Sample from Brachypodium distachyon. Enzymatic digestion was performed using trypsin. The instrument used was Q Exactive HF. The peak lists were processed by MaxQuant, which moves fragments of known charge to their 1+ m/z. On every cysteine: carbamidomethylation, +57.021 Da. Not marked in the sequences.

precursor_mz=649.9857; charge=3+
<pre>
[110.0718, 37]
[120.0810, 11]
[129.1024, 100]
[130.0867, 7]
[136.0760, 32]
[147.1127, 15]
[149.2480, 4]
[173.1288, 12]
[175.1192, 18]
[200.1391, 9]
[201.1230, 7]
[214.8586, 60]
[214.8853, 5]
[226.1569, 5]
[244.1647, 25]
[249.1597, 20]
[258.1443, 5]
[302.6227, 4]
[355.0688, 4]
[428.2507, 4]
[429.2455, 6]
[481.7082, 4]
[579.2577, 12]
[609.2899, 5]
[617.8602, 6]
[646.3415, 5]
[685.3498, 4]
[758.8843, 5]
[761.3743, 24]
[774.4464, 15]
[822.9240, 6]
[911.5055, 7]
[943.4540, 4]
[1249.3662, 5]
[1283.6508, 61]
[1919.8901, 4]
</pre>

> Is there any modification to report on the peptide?
Yes, it has oxidation on M8.

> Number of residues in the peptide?
17 amino acid residues.

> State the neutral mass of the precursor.
From (m/z − 1.00728) × 3 we get 1946.935 Da.

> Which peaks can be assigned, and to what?
147.1127 → y1
244.1647 → y2
428.2507 → y4
774.4464 → y7
911.5055 → y8
685.3498 → y12(2+)
758.8843 → y13(2+)
822.9240 → y14(2+)
579.2577 → b5
129.1024 → y1-H2O
130.0867 → y1-NH3
110.0718 → immonium H
120.0810 → immonium F

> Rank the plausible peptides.
DGMKFPDM[+15.9949]VHAFKPSPK (secure)

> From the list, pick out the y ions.
y1, y2, y4, y7, y8, y12, y13 and y14.

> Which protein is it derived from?
Catalase (LOC100839582, I1GV74), residues 147 to 163.

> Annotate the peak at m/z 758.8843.
m/z: 758.8843 | Ion: y13(2+) | Description: the last 13 residues (FPDMVHAFKPSPK), charge 2+

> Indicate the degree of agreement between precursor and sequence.
That is an error of -1.5 ppm, since the calculated m/z is 649.9867.